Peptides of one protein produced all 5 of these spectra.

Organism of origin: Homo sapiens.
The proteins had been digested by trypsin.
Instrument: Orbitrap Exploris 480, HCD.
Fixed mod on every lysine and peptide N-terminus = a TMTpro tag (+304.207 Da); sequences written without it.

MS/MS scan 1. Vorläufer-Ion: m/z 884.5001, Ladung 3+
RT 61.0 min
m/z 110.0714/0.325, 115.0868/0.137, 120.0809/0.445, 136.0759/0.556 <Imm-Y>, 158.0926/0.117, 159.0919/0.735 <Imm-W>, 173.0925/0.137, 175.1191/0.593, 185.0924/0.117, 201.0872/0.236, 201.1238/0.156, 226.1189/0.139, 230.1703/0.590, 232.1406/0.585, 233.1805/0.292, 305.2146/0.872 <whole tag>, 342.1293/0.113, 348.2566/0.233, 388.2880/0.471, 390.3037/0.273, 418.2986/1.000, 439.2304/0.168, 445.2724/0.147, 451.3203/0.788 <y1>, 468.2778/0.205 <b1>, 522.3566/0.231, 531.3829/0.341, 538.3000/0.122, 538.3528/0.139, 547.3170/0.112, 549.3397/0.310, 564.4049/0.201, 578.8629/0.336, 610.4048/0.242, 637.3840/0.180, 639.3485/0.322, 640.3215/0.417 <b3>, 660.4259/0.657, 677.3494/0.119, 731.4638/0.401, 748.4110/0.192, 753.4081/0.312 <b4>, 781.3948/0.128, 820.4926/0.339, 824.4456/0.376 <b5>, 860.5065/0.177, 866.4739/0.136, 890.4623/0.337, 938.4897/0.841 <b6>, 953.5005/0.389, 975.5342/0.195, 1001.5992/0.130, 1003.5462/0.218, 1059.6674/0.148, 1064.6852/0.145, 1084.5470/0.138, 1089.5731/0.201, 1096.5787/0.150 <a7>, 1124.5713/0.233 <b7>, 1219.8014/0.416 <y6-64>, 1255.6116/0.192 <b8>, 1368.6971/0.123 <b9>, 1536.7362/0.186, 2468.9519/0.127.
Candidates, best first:
  YGDLANWMIPGKM(+15.99)VK (98%)

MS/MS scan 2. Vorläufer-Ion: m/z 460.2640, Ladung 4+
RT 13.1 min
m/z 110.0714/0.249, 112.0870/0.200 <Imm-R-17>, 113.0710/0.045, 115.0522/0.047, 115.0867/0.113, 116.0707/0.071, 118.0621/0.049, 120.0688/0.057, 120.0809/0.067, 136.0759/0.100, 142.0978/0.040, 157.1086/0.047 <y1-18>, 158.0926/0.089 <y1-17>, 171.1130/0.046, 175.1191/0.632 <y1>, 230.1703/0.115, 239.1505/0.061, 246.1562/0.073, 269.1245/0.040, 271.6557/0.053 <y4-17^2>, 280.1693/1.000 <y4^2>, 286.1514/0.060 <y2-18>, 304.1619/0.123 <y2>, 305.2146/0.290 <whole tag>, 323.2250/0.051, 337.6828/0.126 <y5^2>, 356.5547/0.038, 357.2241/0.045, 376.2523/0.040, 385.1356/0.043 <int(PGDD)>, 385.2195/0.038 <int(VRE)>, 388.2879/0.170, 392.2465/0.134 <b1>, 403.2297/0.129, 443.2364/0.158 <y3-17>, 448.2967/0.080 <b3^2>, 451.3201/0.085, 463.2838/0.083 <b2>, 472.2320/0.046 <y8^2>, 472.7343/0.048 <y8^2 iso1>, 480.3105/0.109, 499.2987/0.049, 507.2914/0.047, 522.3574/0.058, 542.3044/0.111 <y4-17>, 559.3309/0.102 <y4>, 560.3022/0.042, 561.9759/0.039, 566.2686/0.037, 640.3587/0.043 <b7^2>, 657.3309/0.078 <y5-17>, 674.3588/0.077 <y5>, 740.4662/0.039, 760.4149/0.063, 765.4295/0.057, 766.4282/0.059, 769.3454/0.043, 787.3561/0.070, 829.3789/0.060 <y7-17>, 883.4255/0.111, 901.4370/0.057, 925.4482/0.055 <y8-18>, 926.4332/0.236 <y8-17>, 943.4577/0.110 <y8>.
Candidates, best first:
  SAKPGDDVRER (99%)

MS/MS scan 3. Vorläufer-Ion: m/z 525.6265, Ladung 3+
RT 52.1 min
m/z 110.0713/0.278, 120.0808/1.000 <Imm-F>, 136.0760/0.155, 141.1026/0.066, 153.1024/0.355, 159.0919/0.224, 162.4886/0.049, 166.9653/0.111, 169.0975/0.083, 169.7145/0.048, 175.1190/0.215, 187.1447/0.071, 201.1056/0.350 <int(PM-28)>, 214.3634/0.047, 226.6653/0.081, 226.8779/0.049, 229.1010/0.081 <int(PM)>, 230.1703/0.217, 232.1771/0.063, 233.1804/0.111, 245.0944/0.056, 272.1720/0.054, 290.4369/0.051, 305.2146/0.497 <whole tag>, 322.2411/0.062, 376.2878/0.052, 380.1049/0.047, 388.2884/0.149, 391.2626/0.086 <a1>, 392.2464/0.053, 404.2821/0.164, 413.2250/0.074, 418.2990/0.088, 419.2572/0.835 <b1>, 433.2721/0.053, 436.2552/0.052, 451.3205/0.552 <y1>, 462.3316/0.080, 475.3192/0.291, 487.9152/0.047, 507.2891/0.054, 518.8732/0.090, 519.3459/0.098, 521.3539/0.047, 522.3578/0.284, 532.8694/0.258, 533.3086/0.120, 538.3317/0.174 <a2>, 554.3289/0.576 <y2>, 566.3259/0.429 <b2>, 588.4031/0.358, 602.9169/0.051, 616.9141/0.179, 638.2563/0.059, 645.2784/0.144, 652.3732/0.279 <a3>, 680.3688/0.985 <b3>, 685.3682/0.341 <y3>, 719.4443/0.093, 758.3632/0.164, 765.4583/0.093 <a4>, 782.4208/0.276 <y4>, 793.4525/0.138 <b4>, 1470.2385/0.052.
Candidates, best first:
  NFNLPMCK (99%)

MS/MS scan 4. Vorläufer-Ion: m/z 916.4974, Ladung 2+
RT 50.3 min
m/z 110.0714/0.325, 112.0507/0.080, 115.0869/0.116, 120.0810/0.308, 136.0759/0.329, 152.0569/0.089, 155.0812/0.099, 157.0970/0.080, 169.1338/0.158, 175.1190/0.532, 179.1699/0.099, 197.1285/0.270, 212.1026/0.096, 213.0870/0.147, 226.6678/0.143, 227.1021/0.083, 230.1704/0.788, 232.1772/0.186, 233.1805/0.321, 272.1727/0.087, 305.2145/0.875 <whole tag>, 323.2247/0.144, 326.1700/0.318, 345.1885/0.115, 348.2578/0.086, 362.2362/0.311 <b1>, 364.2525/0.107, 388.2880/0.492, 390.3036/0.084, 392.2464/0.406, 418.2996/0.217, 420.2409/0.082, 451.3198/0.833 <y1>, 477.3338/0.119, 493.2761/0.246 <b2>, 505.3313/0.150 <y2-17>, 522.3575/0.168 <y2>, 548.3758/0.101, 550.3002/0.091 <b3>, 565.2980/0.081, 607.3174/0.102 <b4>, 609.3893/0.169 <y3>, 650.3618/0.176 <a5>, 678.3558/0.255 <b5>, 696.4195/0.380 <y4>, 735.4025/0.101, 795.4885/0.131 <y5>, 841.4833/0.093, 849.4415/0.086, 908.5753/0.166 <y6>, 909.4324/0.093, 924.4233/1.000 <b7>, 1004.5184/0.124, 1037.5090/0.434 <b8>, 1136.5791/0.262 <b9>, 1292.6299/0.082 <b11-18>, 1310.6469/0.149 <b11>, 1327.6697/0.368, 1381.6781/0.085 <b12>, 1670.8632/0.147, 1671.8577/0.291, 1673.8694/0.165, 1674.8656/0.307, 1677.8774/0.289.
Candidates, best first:
  GMGGAMDLVSSAK (99%)

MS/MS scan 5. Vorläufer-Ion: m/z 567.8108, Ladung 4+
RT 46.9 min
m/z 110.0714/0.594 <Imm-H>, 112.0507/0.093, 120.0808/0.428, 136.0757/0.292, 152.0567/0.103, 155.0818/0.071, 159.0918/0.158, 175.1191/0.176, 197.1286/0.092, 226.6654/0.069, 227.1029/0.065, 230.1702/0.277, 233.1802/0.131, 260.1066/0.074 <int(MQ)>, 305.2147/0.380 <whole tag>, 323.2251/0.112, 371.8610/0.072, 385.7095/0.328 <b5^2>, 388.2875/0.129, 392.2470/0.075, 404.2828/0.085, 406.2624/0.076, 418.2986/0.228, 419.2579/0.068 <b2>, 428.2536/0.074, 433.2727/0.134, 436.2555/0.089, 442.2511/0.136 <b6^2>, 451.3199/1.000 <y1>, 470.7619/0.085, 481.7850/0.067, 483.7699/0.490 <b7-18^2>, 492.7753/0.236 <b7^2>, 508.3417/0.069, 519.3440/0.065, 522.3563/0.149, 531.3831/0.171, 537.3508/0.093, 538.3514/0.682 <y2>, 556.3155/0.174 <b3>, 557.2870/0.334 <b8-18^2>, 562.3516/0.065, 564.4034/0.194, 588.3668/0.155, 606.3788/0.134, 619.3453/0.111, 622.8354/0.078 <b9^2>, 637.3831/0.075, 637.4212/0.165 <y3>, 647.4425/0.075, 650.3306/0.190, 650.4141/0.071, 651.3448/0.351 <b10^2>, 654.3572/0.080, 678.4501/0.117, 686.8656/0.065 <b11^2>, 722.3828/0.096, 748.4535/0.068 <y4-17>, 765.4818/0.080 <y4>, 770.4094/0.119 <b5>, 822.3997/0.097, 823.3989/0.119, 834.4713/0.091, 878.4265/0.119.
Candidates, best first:
  GGHVDLTM(+15.99)LGAMQVSK (99%)

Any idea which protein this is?
Succinyl-CoA:3-ketoacid coenzyme A transferase 1, mitochondrial (OXCT1, P55809).

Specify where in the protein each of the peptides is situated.
NFNLPMCK (229-236), SAKPGDDVRER (294-304), GGHVDLTMLGAMQVSK (391-406), YGDLANWMIPGKMVK (407-421), GMGGAMDLVSSAK (422-434).

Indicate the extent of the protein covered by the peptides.
The peptides cover 63 of the 520 residues, i.e. 12%.